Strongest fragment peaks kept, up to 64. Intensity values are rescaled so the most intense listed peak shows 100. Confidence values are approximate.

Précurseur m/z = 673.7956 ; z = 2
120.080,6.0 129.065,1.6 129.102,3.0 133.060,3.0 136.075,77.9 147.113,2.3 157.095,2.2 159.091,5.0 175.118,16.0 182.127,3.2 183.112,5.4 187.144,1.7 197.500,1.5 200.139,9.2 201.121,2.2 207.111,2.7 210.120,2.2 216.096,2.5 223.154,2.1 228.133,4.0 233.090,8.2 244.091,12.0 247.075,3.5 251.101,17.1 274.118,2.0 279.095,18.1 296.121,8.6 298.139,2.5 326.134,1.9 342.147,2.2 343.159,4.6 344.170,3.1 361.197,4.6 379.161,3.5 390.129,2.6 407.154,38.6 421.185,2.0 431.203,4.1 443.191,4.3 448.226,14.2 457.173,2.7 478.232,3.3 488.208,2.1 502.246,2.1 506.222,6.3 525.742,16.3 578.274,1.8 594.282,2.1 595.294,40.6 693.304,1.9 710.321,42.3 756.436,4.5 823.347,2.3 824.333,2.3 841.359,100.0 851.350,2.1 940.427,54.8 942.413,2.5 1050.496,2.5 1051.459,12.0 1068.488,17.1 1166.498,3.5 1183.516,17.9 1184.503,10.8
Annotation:
immonium F	120.08
immonium Y	136.08
immonium W	159.09
y(1)	175.12
QV-CO internal	200.14
DQ-CO internal	216.10
QV internal	228.13
DQ internal	244.09
MD internal	247.08
a(2)	251.10
SW internal	274.12
b(2)	279.10
DQV internal	343.16
y(2)-NH3	344.17
y(2)	361.20
a(3)	379.16
b(3)-NH3	390.13
b(3)	407.15
y(6)²⁺	421.19
y(3)-NH3	431.20
y(3)	448.23
b(4)-H2O	488.21
b(4)	506.22
y(8)-H2O²⁺	525.74
y(4)-NH3	578.27
y(4)	595.29
y(5)	710.32
y(6)-H2O	823.35
y(6)-NH3	824.33
y(6)	841.36
y(7)	940.43
y(8)-NH3	1051.46
y(8)	1068.49
y(9)	1183.52
Sequence: YDQVMDFSWR
Assignment confidence: 99%
Modifications: none; Molecular formula: C61H83N15O18S; Calculated mass: 1345.5761 Da; Mass error: +0.4 ppm; Explained intensity: 85%; Bonds covered: 9 of 9; Measured neutral mass: 1345.577 Da

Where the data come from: The enzyme used for digestion was trypsin. Data were collected with HCD fragmentation on Orbitrap Exploris 480.